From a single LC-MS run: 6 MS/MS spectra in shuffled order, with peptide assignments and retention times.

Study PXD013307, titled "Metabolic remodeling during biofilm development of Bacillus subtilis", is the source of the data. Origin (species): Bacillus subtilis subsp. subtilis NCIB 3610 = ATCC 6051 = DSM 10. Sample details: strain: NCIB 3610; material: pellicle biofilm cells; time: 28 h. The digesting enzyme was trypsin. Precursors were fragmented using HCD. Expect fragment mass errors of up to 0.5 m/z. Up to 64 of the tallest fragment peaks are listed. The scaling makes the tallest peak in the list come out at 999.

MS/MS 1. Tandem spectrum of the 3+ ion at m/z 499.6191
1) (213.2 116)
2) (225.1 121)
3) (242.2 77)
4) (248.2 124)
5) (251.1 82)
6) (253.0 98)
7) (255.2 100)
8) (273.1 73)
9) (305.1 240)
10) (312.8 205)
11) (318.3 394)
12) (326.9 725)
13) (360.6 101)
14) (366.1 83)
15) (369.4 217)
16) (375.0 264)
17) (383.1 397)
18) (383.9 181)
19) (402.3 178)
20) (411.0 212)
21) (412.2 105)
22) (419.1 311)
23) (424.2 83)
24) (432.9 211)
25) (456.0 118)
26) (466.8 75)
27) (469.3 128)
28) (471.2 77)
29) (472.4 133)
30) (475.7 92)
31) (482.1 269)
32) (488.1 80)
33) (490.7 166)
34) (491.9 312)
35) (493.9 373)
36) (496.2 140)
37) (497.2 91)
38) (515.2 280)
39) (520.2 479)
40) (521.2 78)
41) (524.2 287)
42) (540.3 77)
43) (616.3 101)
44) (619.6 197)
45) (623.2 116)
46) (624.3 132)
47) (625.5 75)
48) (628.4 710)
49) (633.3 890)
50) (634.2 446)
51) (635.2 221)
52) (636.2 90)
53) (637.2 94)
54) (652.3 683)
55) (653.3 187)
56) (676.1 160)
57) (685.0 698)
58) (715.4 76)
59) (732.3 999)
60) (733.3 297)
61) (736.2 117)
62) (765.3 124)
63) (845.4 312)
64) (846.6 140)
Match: KLSADHLVITNGTK
Estimated confidence: 0.99
Peak assignments:
1) (213.2 116) (?)
2) (225.1 121) (?)
3) (242.2 77) (b(2))
4) (248.2 124) (y(2))
5) (251.1 82) (?)
6) (253.0 98) (?)
7) (255.2 100) (?)
8) (273.1 73) (?)
9) (305.1 240) (y(3))
10) (312.8 205) (?)
11) (318.3 394) (?)
12) (326.9 725) (b(6)++ or b(9)+++)
13) (360.6 101) (?)
14) (366.1 83) (?)
15) (369.4 217) (?)
16) (375.0 264) (?)
17) (383.1 397) (b(7)++)
18) (383.9 181) (?)
19) (402.3 178) (?)
20) (411.0 212) (?)
21) (412.2 105) (?)
22) (419.1 311) (y(4))
23) (424.2 83) (?)
24) (432.9 211) (b(8)++)
25) (456.0 118) (?)
26) (466.8 75) (?)
27) (469.3 128) (?)
28) (471.2 77) (?)
29) (472.4 133) (?)
30) (475.7 92) (?)
31) (482.1 269) (?)
32) (488.1 80) (?)
33) (490.7 166) (?)
34) (491.9 312) (y(9)++)
35) (493.9 373) (?)
36) (496.2 140) (?)
37) (497.2 91) (?)
38) (515.2 280) (b(5))
39) (520.2 479) (y(5))
40) (521.2 78) (y(5) M+1)
41) (524.2 287) (?)
42) (540.3 77) (?)
43) (616.3 101) (y(6)-NH3 or b(12)-H2O++)
44) (619.6 197) (?)
45) (623.2 116) (?)
46) (624.3 132) (a(6))
47) (625.5 75) (?)
48) (628.4 710) (y(12)++)
49) (633.3 890) (y(6))
50) (634.2 446) (y(6) M+1)
51) (635.2 221) (?)
52) (636.2 90) (?)
53) (637.2 94) (?)
54) (652.3 683) (b(6))
55) (653.3 187) (b(6) M+1)
56) (676.1 160) (b(13)++ or y(13)-H2O++)
57) (685.0 698) (y(13)++)
58) (715.4 76) (y(7)-NH3)
59) (732.3 999) (y(7))
60) (733.3 297) (y(7) M+1)
61) (736.2 117) (?)
62) (765.3 124) (b(7))
63) (845.4 312) (y(8))
64) (846.6 140) (?)
RT: 26.4 min

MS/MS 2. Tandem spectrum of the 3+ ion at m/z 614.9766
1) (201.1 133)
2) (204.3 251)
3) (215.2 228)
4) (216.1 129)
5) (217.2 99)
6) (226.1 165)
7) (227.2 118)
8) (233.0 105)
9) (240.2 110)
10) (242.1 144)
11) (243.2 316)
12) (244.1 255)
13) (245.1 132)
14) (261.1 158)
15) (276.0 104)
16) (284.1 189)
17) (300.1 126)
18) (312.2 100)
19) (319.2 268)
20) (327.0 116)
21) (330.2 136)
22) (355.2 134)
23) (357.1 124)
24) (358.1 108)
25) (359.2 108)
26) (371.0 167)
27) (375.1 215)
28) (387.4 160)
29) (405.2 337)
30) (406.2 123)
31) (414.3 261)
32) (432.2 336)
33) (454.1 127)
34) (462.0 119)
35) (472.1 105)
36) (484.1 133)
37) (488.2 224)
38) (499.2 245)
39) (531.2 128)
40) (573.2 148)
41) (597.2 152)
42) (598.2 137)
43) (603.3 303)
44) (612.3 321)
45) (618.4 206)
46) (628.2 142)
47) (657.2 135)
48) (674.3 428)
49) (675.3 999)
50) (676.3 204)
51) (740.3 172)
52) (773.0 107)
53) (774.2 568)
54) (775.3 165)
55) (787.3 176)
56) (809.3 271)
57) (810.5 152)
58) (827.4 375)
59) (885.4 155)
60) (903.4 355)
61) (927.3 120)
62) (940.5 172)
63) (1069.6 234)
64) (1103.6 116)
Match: LEYYTQEELADIVTR
Estimated confidence: 0.99
Peak assignments:
1) (201.1 133) (?)
2) (204.3 251) (?)
3) (215.2 228) (a(2))
4) (216.1 129) (?)
5) (217.2 99) (?)
6) (226.1 165) (?)
7) (227.2 118) (?)
8) (233.0 105) (?)
9) (240.2 110) (?)
10) (242.1 144) (?)
11) (243.2 316) (b(2))
12) (244.1 255) (?)
13) (245.1 132) (?)
14) (261.1 158) (?)
15) (276.0 104) (y(2))
16) (284.1 189) (?)
17) (300.1 126) (?)
18) (312.2 100) (?)
19) (319.2 268) (?)
20) (327.0 116) (?)
21) (330.2 136) (?)
22) (355.2 134) (?)
23) (357.1 124) (y(3)-H2O)
24) (358.1 108) (?)
25) (359.2 108) (?)
26) (371.0 167) (?)
27) (375.1 215) (y(3))
28) (387.4 160) (?)
29) (405.2 337) (?)
30) (406.2 123) (?)
31) (414.3 261) (?)
32) (432.2 336) (?)
33) (454.1 127) (?)
34) (462.0 119) (?)
35) (472.1 105) (?)
36) (484.1 133) (?)
37) (488.2 224) (y(4))
38) (499.2 245) (?)
39) (531.2 128) (?)
40) (573.2 148) (?)
41) (597.2 152) (?)
42) (598.2 137) (?)
43) (603.3 303) (y(5))
44) (612.3 321) (?)
45) (618.4 206) (?)
46) (628.2 142) (?)
47) (657.2 135) (?)
48) (674.3 428) (y(6))
49) (675.3 999) (?)
50) (676.3 204) (?)
51) (740.3 172) (?)
52) (773.0 107) (?)
53) (774.2 568) (?)
54) (775.3 165) (?)
55) (787.3 176) (?)
56) (809.3 271) (?)
57) (810.5 152) (?)
58) (827.4 375) (?)
59) (885.4 155) (?)
60) (903.4 355) (?)
61) (927.3 120) (b(7))
62) (940.5 172) (?)
63) (1069.6 234) (?)
64) (1103.6 116) (?)
RT: 47.9 min

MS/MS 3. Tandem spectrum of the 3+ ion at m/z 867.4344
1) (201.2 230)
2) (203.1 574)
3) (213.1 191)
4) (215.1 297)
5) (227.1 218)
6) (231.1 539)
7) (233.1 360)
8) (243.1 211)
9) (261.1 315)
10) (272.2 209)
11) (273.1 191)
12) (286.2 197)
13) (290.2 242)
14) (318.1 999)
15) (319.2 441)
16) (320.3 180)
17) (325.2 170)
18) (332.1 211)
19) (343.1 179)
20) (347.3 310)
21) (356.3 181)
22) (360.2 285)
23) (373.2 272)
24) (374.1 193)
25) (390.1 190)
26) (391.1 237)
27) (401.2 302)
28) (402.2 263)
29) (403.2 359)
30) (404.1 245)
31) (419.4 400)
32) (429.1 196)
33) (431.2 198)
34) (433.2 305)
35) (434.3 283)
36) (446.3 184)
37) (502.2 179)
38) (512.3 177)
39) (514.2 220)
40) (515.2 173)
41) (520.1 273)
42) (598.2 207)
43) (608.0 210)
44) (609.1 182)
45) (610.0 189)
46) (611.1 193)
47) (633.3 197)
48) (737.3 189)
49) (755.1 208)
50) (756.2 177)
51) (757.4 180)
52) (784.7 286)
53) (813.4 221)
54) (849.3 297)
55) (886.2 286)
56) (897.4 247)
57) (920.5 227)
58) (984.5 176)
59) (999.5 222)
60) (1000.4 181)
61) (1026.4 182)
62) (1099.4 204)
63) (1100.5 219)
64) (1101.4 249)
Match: TEEC[+57.0215]IQTIATIADQELNSHVSLK
Estimated confidence: 0.99
Peak assignments:
1) (201.2 230) (?)
2) (203.1 574) (a(2))
3) (213.1 191) (b(2)-H2O)
4) (215.1 297) (?)
5) (227.1 218) (?)
6) (231.1 539) (b(2))
7) (233.1 360) (?)
8) (243.1 211) (?)
9) (261.1 315) (?)
10) (272.2 209) (?)
11) (273.1 191) (?)
12) (286.2 197) (?)
13) (290.2 242) (?)
14) (318.1 999) (?)
15) (319.2 441) (?)
16) (320.3 180) (?)
17) (325.2 170) (?)
18) (332.1 211) (a(3))
19) (343.1 179) (?)
20) (347.3 310) (y(3))
21) (356.3 181) (?)
22) (360.2 285) (b(3))
23) (373.2 272) (?)
24) (374.1 193) (?)
25) (390.1 190) (?)
26) (391.1 237) (?)
27) (401.2 302) (?)
28) (402.2 263) (?)
29) (403.2 359) (?)
30) (404.1 245) (?)
31) (419.4 400) (?)
32) (429.1 196) (?)
33) (431.2 198) (?)
34) (433.2 305) (?)
35) (434.3 283) (?)
36) (446.3 184) (y(4))
37) (502.2 179) (b(4)-H2O)
38) (512.3 177) (?)
39) (514.2 220) (?)
40) (515.2 173) (?)
41) (520.1 273) (b(4))
42) (598.2 207) (?)
43) (608.0 210) (?)
44) (609.1 182) (?)
45) (610.0 189) (?)
46) (611.1 193) (?)
47) (633.3 197) (b(5))
48) (737.3 189) (?)
49) (755.1 208) (?)
50) (756.2 177) (?)
51) (757.4 180) (?)
52) (784.7 286) (?)
53) (813.4 221) (y(15)++)
54) (849.3 297) (?)
55) (886.2 286) (?)
56) (897.4 247) (y(8))
57) (920.5 227) (y(17)++)
58) (984.5 176) (y(18)++)
59) (999.5 222) (?)
60) (1000.4 181) (?)
61) (1026.4 182) (y(9))
62) (1099.4 204) (?)
63) (1100.5 219) (?)
64) (1101.4 249) (?)
RT: 54.7 min

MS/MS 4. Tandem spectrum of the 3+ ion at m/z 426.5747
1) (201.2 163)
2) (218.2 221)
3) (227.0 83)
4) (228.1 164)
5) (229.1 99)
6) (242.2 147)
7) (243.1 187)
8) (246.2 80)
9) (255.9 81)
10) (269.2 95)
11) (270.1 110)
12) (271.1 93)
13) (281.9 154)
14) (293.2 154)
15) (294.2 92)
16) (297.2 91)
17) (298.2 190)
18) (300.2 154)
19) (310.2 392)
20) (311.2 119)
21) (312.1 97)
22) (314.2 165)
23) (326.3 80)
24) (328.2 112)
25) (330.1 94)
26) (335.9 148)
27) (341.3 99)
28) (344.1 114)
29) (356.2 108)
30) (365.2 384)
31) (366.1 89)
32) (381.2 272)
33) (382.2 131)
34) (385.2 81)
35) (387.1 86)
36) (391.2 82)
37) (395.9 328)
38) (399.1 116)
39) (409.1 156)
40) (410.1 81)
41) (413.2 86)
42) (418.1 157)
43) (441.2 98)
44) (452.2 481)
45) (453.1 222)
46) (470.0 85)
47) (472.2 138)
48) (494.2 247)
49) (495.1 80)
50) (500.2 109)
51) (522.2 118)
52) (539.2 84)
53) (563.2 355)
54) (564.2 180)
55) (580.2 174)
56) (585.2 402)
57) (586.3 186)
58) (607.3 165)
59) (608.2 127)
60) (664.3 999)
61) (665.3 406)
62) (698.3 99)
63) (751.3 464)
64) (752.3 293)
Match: IKVEDIQAAYK
Estimated confidence: 0.99
Peak assignments:
1) (201.2 163) (?)
2) (218.2 221) (?)
3) (227.0 83) (?)
4) (228.1 164) (?)
5) (229.1 99) (?)
6) (242.2 147) (b(2))
7) (243.1 187) (?)
8) (246.2 80) (?)
9) (255.9 81) (?)
10) (269.2 95) (?)
11) (270.1 110) (?)
12) (271.1 93) (?)
13) (281.9 154) (?)
14) (293.2 154) (b(5)++)
15) (294.2 92) (?)
16) (297.2 91) (?)
17) (298.2 190) (?)
18) (300.2 154) (?)
19) (310.2 392) (y(2))
20) (311.2 119) (?)
21) (312.1 97) (?)
22) (314.2 165) (?)
23) (326.3 80) (?)
24) (328.2 112) (?)
25) (330.1 94) (?)
26) (335.9 148) (?)
27) (341.3 99) (?)
28) (344.1 114) (?)
29) (356.2 108) (?)
30) (365.2 384) (?)
31) (366.1 89) (?)
32) (381.2 272) (y(3))
33) (382.2 131) (?)
34) (385.2 81) (?)
35) (387.1 86) (?)
36) (391.2 82) (?)
37) (395.9 328) (?)
38) (399.1 116) (?)
39) (409.1 156) (?)
40) (410.1 81) (?)
41) (413.2 86) (?)
42) (418.1 157) (?)
43) (441.2 98) (?)
44) (452.2 481) (y(4))
45) (453.1 222) (?)
46) (470.0 85) (?)
47) (472.2 138) (?)
48) (494.2 247) (?)
49) (495.1 80) (?)
50) (500.2 109) (?)
51) (522.2 118) (?)
52) (539.2 84) (?)
53) (563.2 355) (?)
54) (564.2 180) (?)
55) (580.2 174) (y(5))
56) (585.2 402) (b(5))
57) (586.3 186) (b(5) M+1)
58) (607.3 165) (?)
59) (608.2 127) (?)
60) (664.3 999) (?)
61) (665.3 406) (?)
62) (698.3 99) (b(6))
63) (751.3 464) (?)
64) (752.3 293) (?)
RT: 30.0 min

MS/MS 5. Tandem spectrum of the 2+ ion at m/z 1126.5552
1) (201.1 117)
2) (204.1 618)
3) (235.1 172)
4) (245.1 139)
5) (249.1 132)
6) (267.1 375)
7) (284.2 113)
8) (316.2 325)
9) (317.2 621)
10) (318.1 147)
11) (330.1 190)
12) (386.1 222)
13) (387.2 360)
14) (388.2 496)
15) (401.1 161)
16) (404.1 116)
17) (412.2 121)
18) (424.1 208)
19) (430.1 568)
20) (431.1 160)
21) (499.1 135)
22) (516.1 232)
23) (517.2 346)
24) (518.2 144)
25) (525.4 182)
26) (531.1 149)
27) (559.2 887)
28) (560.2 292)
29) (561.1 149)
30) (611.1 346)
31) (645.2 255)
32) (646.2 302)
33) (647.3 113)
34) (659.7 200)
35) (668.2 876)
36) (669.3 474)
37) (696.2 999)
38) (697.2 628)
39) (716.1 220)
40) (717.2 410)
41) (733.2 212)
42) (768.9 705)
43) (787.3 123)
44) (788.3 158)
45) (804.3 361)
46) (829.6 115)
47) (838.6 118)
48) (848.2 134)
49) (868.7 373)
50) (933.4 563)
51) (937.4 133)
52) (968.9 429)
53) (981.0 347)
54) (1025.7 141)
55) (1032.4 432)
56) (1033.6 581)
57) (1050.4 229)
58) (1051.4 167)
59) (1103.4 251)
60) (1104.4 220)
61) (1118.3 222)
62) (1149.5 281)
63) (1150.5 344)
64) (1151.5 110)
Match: YEHEHPSGIVAPFAAEEALGK
Estimated confidence: 0.99
Peak assignments:
1) (201.1 117) (?)
2) (204.1 618) (y(2))
3) (235.1 172) (?)
4) (245.1 139) (?)
5) (249.1 132) (?)
6) (267.1 375) (?)
7) (284.2 113) (?)
8) (316.2 325) (?)
9) (317.2 621) (y(3))
10) (318.1 147) (?)
11) (330.1 190) (?)
12) (386.1 222) (?)
13) (387.2 360) (?)
14) (388.2 496) (y(4))
15) (401.1 161) (?)
16) (404.1 116) (?)
17) (412.2 121) (b(3)-H2O)
18) (424.1 208) (?)
19) (430.1 568) (b(3))
20) (431.1 160) (b(3) M+1)
21) (499.1 135) (?)
22) (516.1 232) (?)
23) (517.2 346) (y(5))
24) (518.2 144) (y(5) M+1)
25) (525.4 182) (?)
26) (531.1 149) (a(4))
27) (559.2 887) (b(4))
28) (560.2 292) (b(4) M+1)
29) (561.1 149) (?)
30) (611.1 346) (?)
31) (645.2 255) (?)
32) (646.2 302) (y(6))
33) (647.3 113) (y(6) M+1)
34) (659.7 200) (?)
35) (668.2 876) (a(5))
36) (669.3 474) (?)
37) (696.2 999) (b(5))
38) (697.2 628) (?)
39) (716.1 220) (?)
40) (717.2 410) (y(7))
41) (733.2 212) (?)
42) (768.9 705) (?)
43) (787.3 123) (?)
44) (788.3 158) (y(8))
45) (804.3 361) (?)
46) (829.6 115) (?)
47) (838.6 118) (?)
48) (848.2 134) (?)
49) (868.7 373) (?)
50) (933.4 563) (?)
51) (937.4 133) (b(8))
52) (968.9 429) (?)
53) (981.0 347) (y(19)++)
54) (1025.7 141) (?)
55) (1032.4 432) (y(10))
56) (1033.6 581) (?)
57) (1050.4 229) (b(9))
58) (1051.4 167) (b(9) M+1)
59) (1103.4 251) (y(11))
60) (1104.4 220) (y(11) M+1)
61) (1118.3 222) (?)
62) (1149.5 281) (b(10))
63) (1150.5 344) (?)
64) (1151.5 110) (?)
RT: 40.0 min

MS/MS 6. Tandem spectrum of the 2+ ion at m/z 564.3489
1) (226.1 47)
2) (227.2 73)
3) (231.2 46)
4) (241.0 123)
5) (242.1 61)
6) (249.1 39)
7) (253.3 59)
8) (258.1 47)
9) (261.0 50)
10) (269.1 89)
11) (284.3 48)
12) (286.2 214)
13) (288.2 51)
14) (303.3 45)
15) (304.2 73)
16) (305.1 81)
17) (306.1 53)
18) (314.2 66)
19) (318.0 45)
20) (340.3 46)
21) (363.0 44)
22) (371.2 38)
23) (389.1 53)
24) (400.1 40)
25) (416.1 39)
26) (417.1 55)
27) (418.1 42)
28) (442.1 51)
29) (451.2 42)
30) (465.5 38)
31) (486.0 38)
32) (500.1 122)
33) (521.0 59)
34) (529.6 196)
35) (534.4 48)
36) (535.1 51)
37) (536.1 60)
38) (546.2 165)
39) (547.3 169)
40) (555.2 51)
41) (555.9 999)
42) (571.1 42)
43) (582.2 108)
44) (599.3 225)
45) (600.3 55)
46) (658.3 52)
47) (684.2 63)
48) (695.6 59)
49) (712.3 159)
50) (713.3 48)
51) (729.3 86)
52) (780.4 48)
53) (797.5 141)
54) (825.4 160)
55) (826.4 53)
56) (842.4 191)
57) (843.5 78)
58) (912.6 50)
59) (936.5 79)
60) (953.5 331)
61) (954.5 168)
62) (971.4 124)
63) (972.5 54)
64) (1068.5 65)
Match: REIAEILKR
Estimated confidence: 0.99
Peak assignments:
1) (226.1 47) (?)
2) (227.2 73) (?)
3) (231.2 46) (?)
4) (241.0 123) (?)
5) (242.1 61) (?)
6) (249.1 39) (?)
7) (253.3 59) (?)
8) (258.1 47) (a(2))
9) (261.0 50) (?)
10) (269.1 89) (b(2)-NH3)
11) (284.3 48) (?)
12) (286.2 214) (b(2) or y(2)-NH3)
13) (288.2 51) (?)
14) (303.3 45) (?)
15) (304.2 73) (?)
16) (305.1 81) (?)
17) (306.1 53) (?)
18) (314.2 66) (?)
19) (318.0 45) (?)
20) (340.3 46) (?)
21) (363.0 44) (?)
22) (371.2 38) (a(3))
23) (389.1 53) (?)
24) (400.1 40) (?)
25) (416.1 39) (y(3))
26) (417.1 55) (?)
27) (418.1 42) (?)
28) (442.1 51) (a(4))
29) (451.2 42) (?)
30) (465.5 38) (?)
31) (486.0 38) (?)
32) (500.1 122) (?)
33) (521.0 59) (?)
34) (529.6 196) (?)
35) (534.4 48) (?)
36) (535.1 51) (?)
37) (536.1 60) (?)
38) (546.2 165) (?)
39) (547.3 169) (?)
40) (555.2 51) (?)
41) (555.9 999) (?)
42) (571.1 42) (?)
43) (582.2 108) (b(5)-NH3)
44) (599.3 225) (b(5))
45) (600.3 55) (b(5) M+1)
46) (658.3 52) (y(5))
47) (684.2 63) (?)
48) (695.6 59) (?)
49) (712.3 159) (b(6))
50) (713.3 48) (b(6) M+1)
51) (729.3 86) (y(6))
52) (780.4 48) (?)
53) (797.5 141) (?)
54) (825.4 160) (b(7))
55) (826.4 53) (b(7) M+1)
56) (842.4 191) (y(7))
57) (843.5 78) (y(7) M+1)
58) (912.6 50) (?)
59) (936.5 79) (b(8)-NH3)
60) (953.5 331) (b(8))
61) (954.5 168) (?)
62) (971.4 124) (y(8))
63) (972.5 54) (y(8) M+1)
64) (1068.5 65) (?)
RT: 25.3 min